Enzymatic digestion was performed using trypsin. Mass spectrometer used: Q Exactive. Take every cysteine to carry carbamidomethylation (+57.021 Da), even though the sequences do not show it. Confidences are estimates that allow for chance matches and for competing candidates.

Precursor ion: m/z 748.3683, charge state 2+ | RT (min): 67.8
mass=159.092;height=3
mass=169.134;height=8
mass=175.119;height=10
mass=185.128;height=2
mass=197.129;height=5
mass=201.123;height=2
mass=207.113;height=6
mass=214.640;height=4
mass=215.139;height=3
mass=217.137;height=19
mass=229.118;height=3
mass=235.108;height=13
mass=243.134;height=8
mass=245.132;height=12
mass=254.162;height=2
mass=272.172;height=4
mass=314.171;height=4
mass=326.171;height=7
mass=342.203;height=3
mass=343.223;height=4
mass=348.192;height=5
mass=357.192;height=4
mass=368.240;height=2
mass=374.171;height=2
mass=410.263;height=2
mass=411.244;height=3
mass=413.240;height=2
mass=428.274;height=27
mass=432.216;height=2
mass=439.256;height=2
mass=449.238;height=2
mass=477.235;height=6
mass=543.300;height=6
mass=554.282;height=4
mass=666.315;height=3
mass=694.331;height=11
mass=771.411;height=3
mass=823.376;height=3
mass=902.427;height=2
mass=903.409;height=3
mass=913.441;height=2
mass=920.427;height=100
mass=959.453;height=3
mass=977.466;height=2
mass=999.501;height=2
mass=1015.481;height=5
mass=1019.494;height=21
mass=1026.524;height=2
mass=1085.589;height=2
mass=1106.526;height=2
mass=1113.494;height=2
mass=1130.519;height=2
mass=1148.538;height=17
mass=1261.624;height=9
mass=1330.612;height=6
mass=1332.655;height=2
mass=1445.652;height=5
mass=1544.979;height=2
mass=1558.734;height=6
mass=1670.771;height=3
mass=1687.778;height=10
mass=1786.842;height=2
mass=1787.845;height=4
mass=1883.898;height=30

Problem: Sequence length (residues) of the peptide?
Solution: Number of residues: 12.

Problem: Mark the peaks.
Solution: y7 (920.427), y8 (1019.494), y9 (1148.538), b2 (235.108), y5 (694.331), y1 (175.119), y10 (1261.624), internal LE (243.134), internal VP-CO (169.134), internal EVP (326.171), a2 (207.113), b4 (477.235), internal VP (197.129), b3 (348.192), internal ALE (314.171), internal LE-CO (215.139), y6 (823.376), immonium W (159.092), internal LEV (342.203), y7-NH3 (903.409), internal EV (229.118), internal AL (185.128), internal EV-CO (201.123), y9-H2O (1130.519), internal LEVP (439.256), a4 (449.238), y11 (1332.655), internal ALEV (413.240)

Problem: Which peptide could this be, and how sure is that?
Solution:
1. YALEVPEGWFER (confident, 99%)
Probably mixed in: MLLPVEIDLSDEDIDDPRR, charge 3, m/z 747.71; its peaks: b2 (245.132), y3 (428.274), y4 (543.300), y6 (771.411), y8 (1015.481), y12 (1445.652), y13 (1558.734), y14 (1687.778), y15 (1786.842), y16 (1883.898)